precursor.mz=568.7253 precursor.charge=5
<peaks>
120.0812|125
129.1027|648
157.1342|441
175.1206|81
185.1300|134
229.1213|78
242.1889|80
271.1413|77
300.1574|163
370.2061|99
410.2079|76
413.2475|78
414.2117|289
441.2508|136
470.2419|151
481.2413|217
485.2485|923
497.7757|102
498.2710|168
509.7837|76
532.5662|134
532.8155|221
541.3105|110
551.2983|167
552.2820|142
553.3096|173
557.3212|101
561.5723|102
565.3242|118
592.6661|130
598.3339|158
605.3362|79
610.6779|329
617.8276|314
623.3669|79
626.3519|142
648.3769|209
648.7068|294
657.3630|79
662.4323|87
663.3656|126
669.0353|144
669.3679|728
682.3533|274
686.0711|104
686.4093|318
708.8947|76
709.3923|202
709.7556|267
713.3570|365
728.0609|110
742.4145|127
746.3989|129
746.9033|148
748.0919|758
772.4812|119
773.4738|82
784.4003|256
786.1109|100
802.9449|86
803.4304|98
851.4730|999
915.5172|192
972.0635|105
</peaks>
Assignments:
| m/z | ion |
|---|---|
| 175.1206 | y1 +R |
| 553.3096 | y9++ |
| 617.8276 | y10++ +E |
| 682.3533 | y11++ +E |
| 746.3989 | y12++ +K |
| 802.9449 | y13++ +L |
| 851.4730 | y14++ +P |
| 915.5172 | y15++ +K |
| 610.6779 | y15+++ |
| 972.0635 | y16++ +I |
| 648.3769 | y16+++ |
| 686.0711 | y17+++ +L |
| 709.7556 | y18+++ +A |
| 748.0919 | y19+++ +D |
| 414.2117 | b3 +RQE |
| 485.2485 | b4 +A |
| 598.3339 | b5 +I |
| 713.3570 | b6 +D |
| 784.4003 | b7 +A |
| 565.3242 | prec-NH3^5 |
| 157.1342 | internal AI-CO |
| 185.1300 | internal AI |
| 229.1213 | internal ID |
| 242.1889 | internal IK |
| 300.1574 | internal AID |
| 648.7068 | y16+++ isotope |
| 746.9033 | y12++ isotope |
Proposed peptides:
  RQEAIDALIKPLKEELARYEAQVR, firm
Theoretical neutral mass: 2838.5716 Da | Precursor error: +6.5 ppm | Explained intensity: 56% | Bonds covered: 14 of 23 | From protein: DNA recombination protein RmuC (SAMN02745219_02356, A0A1M6IJX5) | Residues: 144-167

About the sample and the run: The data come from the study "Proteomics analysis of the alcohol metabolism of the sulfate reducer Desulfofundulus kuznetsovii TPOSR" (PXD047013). Organism(s): Desulfofundulus sp. TPOSR. Recorded for this sample: strain: TPOSR (DSM 110707); genome: GCF_011393055.1; material: cells; treatment: lactate (20 mM) as electron donor; time: mid-exponential phase. Cleaved with trypsin. Instrument = Orbitrap Exploris 480; fragmentation = HCD.